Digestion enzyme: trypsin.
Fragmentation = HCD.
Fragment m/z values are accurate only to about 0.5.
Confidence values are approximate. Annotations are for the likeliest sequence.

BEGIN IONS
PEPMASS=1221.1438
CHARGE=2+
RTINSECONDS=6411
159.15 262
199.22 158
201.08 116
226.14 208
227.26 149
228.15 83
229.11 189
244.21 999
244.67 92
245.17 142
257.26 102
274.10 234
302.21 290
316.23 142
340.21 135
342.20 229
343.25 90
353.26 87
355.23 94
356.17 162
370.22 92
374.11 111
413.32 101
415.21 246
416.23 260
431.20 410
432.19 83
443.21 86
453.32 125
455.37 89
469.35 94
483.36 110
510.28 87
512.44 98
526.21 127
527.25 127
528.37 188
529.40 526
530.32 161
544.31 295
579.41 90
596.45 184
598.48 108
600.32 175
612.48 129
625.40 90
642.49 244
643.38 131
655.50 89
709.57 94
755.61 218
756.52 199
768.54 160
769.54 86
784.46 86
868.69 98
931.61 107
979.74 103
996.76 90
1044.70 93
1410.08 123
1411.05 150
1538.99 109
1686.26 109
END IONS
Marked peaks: 244.21 y_2, 529.40 y_5, 416.23 y_4, 642.49 y_6, 342.20 b_3, 755.61 y_7, 528.37 b_4, 530.32 y_5 isotope, 199.22 a_2, 643.38 y_6 isotope, 1538.99 y_14, 979.74 y_9-NH3, 512.44 y_5-NH3, 868.69 y_8, 996.76 y_9, 625.40 y_6-NH3, 510.28 b_4-H2O
First choice: ILDE(cam)EVFEGDIQQLLIIGDPK
Confidence: tentative
Observed mass: 2440.273 Da